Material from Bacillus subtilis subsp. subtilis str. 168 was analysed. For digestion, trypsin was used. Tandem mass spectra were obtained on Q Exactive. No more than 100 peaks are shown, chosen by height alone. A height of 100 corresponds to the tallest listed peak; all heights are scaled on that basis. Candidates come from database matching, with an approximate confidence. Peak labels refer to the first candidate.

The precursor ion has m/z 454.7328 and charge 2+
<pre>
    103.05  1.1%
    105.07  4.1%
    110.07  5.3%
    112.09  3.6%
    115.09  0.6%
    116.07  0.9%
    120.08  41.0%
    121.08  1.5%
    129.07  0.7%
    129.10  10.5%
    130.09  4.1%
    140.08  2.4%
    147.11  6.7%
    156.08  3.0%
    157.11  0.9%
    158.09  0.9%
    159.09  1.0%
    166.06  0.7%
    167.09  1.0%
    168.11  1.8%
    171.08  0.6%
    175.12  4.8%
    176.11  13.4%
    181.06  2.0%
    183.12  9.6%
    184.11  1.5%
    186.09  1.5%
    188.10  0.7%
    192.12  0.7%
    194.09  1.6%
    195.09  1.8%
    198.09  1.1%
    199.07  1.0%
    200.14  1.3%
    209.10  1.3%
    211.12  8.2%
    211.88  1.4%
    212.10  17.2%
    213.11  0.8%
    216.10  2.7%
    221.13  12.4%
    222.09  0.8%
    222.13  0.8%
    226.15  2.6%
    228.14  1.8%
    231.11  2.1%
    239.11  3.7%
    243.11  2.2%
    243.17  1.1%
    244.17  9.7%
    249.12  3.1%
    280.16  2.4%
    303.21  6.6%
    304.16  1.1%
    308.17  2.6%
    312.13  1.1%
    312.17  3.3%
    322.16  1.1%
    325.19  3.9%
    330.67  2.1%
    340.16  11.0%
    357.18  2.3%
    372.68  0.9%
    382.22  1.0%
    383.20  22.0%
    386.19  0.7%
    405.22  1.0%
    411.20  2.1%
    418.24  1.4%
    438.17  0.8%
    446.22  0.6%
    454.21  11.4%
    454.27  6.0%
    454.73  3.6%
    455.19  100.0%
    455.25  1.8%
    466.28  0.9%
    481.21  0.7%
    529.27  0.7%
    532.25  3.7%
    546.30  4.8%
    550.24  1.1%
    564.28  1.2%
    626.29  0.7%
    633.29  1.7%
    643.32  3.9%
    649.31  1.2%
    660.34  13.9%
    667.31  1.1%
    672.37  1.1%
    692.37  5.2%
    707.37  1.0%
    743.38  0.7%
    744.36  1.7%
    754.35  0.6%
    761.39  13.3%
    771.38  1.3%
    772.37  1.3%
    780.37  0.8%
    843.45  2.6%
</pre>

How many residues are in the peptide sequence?
7 residues long.

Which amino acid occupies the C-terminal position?
Lysine (K)

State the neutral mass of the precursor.
Multiplying (m/z − 1.00728) by 2 gives a neutral mass of 907.451 Da.

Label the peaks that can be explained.
- immonium R-NH3, 112.09
- immonium F, 120.08
- immonium F isotope, 121.08
- y_1-H2O, 129.10
- y_1-NH3, 130.09
- y_1, 147.11
- a_2, 221.13
- a_2 isotope, 222.13
- b_2-H2O, 231.11
- b_2, 249.12
- y_2, 303.21
- y_5-NH3^2+, 322.16
- y_5^2+, 330.67
- y_3, 418.24
- precursor-NH3^2+, 446.22
- precursor^2+, 454.73
- y_4-NH3, 529.27
- y_4, 546.30
- y_5-NH3, 643.32
- y_5, 660.34
- y_6-H2O, 743.38
- y_6-NH3, 744.36
- y_6, 761.39

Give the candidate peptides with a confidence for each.
FTNQDRK (very high)

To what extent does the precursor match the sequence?
The mass error is -0.1 ppm, as the calculated m/z is 454.7329.